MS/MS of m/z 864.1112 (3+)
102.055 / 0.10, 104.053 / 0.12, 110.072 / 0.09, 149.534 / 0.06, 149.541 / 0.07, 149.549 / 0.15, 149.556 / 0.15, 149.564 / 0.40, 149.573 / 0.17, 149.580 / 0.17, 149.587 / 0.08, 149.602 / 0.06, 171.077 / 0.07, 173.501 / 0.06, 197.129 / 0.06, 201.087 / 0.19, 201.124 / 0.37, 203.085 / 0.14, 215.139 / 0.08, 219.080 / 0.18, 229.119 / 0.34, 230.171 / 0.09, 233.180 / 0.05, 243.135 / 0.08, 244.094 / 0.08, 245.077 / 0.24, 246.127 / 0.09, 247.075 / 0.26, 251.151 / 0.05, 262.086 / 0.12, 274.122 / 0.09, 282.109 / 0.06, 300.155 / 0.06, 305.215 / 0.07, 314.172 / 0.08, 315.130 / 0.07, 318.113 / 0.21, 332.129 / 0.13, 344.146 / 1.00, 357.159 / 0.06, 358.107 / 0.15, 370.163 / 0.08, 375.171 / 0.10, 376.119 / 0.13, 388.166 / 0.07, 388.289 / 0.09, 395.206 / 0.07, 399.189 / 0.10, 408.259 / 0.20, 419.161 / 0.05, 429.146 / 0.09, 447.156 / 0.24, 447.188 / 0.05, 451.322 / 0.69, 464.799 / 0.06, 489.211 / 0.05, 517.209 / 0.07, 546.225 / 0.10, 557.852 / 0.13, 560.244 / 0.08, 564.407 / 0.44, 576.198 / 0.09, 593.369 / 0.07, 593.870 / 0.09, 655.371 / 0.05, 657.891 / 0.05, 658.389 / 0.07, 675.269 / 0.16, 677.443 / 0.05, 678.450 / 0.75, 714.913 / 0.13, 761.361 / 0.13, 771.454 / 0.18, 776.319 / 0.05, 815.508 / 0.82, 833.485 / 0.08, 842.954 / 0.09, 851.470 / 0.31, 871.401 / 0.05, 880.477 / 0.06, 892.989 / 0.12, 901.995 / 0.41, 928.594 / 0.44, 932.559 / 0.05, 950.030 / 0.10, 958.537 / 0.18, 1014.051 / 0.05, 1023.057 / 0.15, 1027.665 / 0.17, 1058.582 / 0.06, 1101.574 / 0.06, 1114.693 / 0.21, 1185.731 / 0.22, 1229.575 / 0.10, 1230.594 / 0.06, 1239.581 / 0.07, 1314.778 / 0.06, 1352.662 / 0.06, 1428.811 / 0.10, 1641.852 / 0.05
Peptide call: VEDMAELTC(cam)LNEASVLHNLK(tmtpro) (confidence 99%)
Calculated monoisotopic mass: 2589.3103 Da
Precursor mass error: +0.6 ppm
Bond coverage: 18 of 19
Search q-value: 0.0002
Order taken from the database: V1-E2
Peak assignments: {"451.322": "y1", "564.407": "y2", "678.450": "y3", "815.508": "y4", "408.259": "y4++", "928.594": "y5", "464.799": "y5++", "1027.665": "y6", "1114.693": "y7", "557.852": "y7++", "1185.731": "y8", "593.369": "y8++", "1314.778": "y9", "657.891": "y9++", "1428.811": "y10", "714.913": "y10++", "771.454": "y11++", "851.470": "y12++", "901.995": "y13++", "958.537": "y14++", "1023.057": "y15++", "1058.582": "y16++", "229.119": "b2", "344.146": "b3", "546.225": "b5", "675.269": "b6", "842.954": "y12-NH3++", "892.989": "y13-H2O++", "950.030": "y14-NH3++", "1014.051": "y15-H2O++", "201.124": "a2", "197.129": "int(LT-H2O)", "201.087": "int(AE)", "203.085": "int(MA)", "215.139": "int(LT)", "219.080": "int(DM-CO)", "243.135": "int(EL)", "244.094": "int(NE)", "245.077": "int(ED)", "246.127": "int(C(cam)L-CO)", "247.075": "int(DM)", "251.151": "int(LH)", "262.086": "int(TC(cam))", "274.122": "int(C(cam)L)", "314.172": "int(AEL)", "315.130": "int(NEA)", "318.113": "int(DMA)", "332.129": "int(MAE)", "357.159": "int(LTC(cam)-H2O)", "358.107": "int(EDM-H2O)", "375.171": "int(LTC(cam))", "376.119": "int(EDM)", "388.166": "int(C(cam)LN)", "447.156": "int(EDMA)", "489.211": "int(TC(cam)LN)", "517.209": "int(C(cam)LNE)", "102.055": "imm. E", "104.053": "imm. M", "110.072": "imm. H", "305.215": "tag ion", "593.870": "y8++ isotope", "658.389": "y9++ isotope"}

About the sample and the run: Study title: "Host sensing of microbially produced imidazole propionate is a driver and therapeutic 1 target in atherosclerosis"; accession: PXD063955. Sample origin: Mus musculus. Protease for the digest: trypsin. Fragment spectra were generated by HCD and measured on Orbitrap Fusion.